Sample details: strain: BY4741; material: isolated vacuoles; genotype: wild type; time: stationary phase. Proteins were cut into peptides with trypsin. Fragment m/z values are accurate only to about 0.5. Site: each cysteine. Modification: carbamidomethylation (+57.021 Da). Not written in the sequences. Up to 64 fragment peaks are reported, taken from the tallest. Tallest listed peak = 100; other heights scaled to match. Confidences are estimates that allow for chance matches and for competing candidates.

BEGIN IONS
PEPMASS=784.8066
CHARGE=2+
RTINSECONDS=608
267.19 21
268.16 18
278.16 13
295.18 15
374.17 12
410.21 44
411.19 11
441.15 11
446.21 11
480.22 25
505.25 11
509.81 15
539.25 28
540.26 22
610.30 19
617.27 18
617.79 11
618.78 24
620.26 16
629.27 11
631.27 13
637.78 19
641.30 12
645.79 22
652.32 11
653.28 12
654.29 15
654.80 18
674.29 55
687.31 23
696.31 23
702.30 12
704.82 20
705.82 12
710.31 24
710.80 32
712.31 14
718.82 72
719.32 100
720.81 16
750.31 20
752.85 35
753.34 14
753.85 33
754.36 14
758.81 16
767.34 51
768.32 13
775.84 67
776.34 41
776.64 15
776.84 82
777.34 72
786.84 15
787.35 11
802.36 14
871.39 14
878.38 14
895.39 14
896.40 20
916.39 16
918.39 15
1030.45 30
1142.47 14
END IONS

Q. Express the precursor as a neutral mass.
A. 1567.599 Da = 2 × (m/z − 1.00728).

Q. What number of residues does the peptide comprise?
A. Length: 13 residues.

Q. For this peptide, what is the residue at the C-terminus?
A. It is asparagine (N).

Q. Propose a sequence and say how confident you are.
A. FFDENNQGHM(+15.99)AEN
Confidence: 99%

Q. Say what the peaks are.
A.
718.82	b12++
775.84	parent-H2O++
674.29	y6+
767.34	b6+
410.21	b3+
1030.45	y9+
539.25	b4+
480.22	y4+
267.19	a2+
750.31	b6-NH3+
637.78	y11++
617.27	y5+
916.39	y8+
295.18	b2+
878.38	b7-NH3+
895.39	b7+
802.36	y7+
1142.47	y10-NH3+
768.32	b6+ 13C
653.28	b5+
411.19	b3+ 13C

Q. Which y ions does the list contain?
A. y4, y5, y6, y7, y8, y9 and y11.

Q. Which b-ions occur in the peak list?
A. b2, b3, b4, b5, b6, b7 and b12.

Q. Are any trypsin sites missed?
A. Count: 0.